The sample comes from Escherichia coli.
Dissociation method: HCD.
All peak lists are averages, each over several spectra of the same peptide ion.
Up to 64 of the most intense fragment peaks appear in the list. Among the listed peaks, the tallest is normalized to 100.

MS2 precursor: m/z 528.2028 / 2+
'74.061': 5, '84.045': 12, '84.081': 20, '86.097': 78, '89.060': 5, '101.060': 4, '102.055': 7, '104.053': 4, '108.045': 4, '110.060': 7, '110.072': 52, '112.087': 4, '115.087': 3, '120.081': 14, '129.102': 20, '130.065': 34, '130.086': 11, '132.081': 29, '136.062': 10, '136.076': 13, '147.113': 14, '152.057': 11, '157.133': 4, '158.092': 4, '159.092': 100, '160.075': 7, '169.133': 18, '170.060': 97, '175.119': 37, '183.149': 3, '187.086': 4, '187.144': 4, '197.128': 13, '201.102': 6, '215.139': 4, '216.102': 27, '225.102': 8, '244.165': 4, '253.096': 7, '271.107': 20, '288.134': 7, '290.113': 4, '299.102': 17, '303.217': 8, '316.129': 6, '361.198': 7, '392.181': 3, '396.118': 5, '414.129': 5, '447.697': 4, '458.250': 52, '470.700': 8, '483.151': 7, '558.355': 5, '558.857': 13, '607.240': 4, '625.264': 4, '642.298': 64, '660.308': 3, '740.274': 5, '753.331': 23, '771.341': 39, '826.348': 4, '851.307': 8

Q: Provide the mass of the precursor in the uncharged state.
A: Applying (m/z − 1.00728) × 2 yields 1054.391 Da.

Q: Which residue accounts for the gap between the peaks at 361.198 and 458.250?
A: Here the gap is 97.052, a match for proline (P) with its residue mass of 97.053.

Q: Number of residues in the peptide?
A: The peptide is 7 residues long.

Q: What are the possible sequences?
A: WEDS[+79.9663]PWR
Match probability: 0.99

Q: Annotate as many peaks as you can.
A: 84.045: Imm-E-H2O, 102.055: Imm-E, 112.087: Imm-R-NH3, 158.092: y1-NH3, 159.092: Imm-W, 175.119: y1, 288.134: a2, 316.129: b2, 361.198: y2, 458.250: y3, 607.240: y4-H2O, 642.298: y5-H3PO4, 740.274: y5, 771.341: y6-H3PO4, 851.307: y6-H2O

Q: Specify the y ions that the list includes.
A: y1, y2, y3 and y5.

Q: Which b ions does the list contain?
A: b2.

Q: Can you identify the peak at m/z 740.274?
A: m/z 740.274 is due to y5, that is, the last 5 residues (DSPWR), charge 1+.